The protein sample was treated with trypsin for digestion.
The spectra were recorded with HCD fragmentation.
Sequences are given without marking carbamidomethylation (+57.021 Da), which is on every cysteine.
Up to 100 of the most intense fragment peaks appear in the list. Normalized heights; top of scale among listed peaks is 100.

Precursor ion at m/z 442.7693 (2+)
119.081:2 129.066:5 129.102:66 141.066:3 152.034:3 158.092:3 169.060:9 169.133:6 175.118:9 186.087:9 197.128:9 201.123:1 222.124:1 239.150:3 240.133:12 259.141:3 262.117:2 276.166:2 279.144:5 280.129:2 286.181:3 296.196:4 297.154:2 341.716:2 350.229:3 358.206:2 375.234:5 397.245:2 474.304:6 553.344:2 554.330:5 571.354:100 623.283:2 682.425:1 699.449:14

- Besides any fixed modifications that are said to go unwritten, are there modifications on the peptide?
  No modification to report.

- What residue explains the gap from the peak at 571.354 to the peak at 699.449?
  The interval measures 128.095 and matches lysine (K), residue mass 128.095.

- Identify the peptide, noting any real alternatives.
  1. GQKPVVTR (0.99)

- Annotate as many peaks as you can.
  * 571.354 = y5
* 699.449 = y6
* 197.128 = internal PV
* 175.118 = y1
* 169.060 = b2-NH3
* 186.087 = b2
* 169.133 = internal PV-CO
* 474.304 = y4
* 554.330 = y5-NH3
* 375.234 = y3
* 296.196 = internal PVV
* 350.229 = y6²⁺
* 158.092 = a2
* 259.141 = y2-NH3
* 286.181 = y5²⁺
* 358.206 = y3-NH3
* 553.344 = y5-H2O
* 276.166 = y2
* 341.716 = y6-NH3²⁺
* 297.154 = b3-NH3
* 397.245 = internal PVVT
* 201.123 = internal VT
* 682.425 = y6-NH3

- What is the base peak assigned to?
  Peak at m/z 571.354, assigned y5: the last 5 residues (PVVTR), charge 1+.

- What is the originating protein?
  Large ribosomal subunit protein uL5 (rplE, P12877), residues 62 to 69.

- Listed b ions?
  b2.